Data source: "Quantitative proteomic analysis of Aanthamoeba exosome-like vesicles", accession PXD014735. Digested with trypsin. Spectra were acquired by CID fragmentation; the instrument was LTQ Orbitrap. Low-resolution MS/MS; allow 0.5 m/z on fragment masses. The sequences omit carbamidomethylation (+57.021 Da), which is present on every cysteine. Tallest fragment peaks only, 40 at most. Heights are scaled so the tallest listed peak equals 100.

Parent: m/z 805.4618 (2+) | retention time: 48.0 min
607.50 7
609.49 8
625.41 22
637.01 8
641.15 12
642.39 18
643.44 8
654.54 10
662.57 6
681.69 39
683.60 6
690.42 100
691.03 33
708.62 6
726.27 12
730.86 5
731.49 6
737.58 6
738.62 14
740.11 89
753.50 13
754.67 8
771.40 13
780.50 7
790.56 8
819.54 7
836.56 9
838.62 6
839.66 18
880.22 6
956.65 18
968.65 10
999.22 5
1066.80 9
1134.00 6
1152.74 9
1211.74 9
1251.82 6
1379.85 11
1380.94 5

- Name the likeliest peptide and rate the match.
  {"TVIDNVEGKPVQVVL": "near certain, 99%"}

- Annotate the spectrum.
  b6-NH3 = 625.41 | b12++ = 641.15 | b6 = 642.39 | b6 iso1 = 643.44 | y6 = 654.54 | b13-H2O++ = 681.69 | b13++ = 690.42 | b14++ = 740.11 | b7-H2O = 753.50 | b7-H2O iso1 = 754.67 | b7 = 771.40 | y8 = 839.66 | b9 = 956.65 | y9 = 968.65 | b11 = 1152.74 | b13 = 1379.85 | b13 iso1 = 1380.94

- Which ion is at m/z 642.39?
  The peak at m/z 642.39 is b6: the first 6 residues (TVIDNV), charge 1+.

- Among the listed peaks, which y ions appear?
  y6, y8 and y9.

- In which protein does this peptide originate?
  Inosineuridine preferring nucleoside hydrolase family protein (ACA1_101060, L8GG65), residues 306 to 320.